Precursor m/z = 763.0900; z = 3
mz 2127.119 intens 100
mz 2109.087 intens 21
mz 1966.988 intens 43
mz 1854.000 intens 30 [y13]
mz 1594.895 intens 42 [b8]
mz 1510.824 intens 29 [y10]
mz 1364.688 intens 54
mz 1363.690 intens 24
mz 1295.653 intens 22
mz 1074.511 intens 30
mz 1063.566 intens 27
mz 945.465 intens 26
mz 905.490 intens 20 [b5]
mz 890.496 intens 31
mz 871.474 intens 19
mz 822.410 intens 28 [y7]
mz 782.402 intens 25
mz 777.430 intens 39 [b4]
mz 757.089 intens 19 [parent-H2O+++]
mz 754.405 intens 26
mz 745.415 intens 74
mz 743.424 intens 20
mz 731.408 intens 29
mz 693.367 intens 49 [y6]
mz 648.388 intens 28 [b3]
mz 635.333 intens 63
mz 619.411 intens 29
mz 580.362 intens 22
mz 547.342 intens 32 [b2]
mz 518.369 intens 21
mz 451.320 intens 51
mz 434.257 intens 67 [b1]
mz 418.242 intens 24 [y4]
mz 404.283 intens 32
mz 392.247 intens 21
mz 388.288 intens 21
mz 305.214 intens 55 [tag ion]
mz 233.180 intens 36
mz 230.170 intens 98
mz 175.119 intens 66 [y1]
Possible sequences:
1) (tmtpro)-ELTEQQK(tmtpro)EFQATAR - 99%
Modified residues: a TMTpro tag on the N-terminus and a TMTpro tag on K7; Theoretical neutral mass: 2286.2465 Da; Error: +0.7 ppm; Explained intensity: 35%; Backbone bonds with an ion: 9 of 13; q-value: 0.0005; From protein: Medium-chain specific acyl-CoA dehydrogenase, mitochondrial (Acadm, P45952); Position in protein: 40-53

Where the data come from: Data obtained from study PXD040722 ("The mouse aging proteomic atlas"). This one is from Mus musculus. Recorded for this sample: strain: C57BL/6J; genotype: wild type; mixed in run: ages 6, 15, 24 and 30 months. The sample was digested using trypsin. MS/MS acquired on Orbitrap Fusion Lumos.